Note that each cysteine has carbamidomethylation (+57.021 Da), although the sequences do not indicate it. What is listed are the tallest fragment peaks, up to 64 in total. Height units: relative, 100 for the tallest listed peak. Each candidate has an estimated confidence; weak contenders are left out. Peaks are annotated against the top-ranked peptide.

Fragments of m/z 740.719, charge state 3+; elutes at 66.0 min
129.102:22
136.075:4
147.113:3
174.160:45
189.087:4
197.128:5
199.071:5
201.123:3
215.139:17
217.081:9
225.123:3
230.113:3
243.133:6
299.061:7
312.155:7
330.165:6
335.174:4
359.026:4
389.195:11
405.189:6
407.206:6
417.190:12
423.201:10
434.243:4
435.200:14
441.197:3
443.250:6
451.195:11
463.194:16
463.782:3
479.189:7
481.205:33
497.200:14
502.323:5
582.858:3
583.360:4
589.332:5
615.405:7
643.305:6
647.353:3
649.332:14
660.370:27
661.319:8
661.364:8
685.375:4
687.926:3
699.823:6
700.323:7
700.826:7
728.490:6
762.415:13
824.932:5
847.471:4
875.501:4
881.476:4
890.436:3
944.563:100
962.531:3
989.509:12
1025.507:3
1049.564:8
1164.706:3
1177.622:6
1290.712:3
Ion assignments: 147.11: y1, 335.17: y3, 434.24: y4, 649.33: y6, 762.42: y7, 875.50: y8, 962.53: y9, 1049.56: y10, 1177.62: y11, 1290.71: y12, 824.93: y15^2+, 881.48: y16^2+, 989.51: y18^2+, 243.13: b2, 330.17: b3, 129.10: y1-H2O, 225.12: b2-H2O, 312.16: b3-H2O, 441.20: b4-H2O, 1025.51: b9-H2O, 215.14: a2, 443.25: internal LSEL
Interpretation: ELSELDDKIQSSLISQVGMK (confidence 99%)
Mods: none; Molecular formula: C94H162N24O35S; Calculated monoisotopic mass: 2219.1355 Da; Share of listed intensity explained: 26%; Bonds covered: 14 of 19; Protein match: Septicolysin (CAALFM_CR06500CA, A0A1D8PTA6); Protein's organism: Candida albicans; Measured neutral mass: 2219.135 Da; Residues the ladder does not order: E1-L2, D6-K8, S15-Q16, G18-M19

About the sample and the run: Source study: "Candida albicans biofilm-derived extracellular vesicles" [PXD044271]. The sample originates from Candida albicans. Sample details: strain: SC5314; material: biofilm-derived extracellular vesicles; medium: RPMI 1640 with HEPES; time: 48 h biofilm growth. The protease here was trypsin. Instrument for these spectra: Q Exactive HF.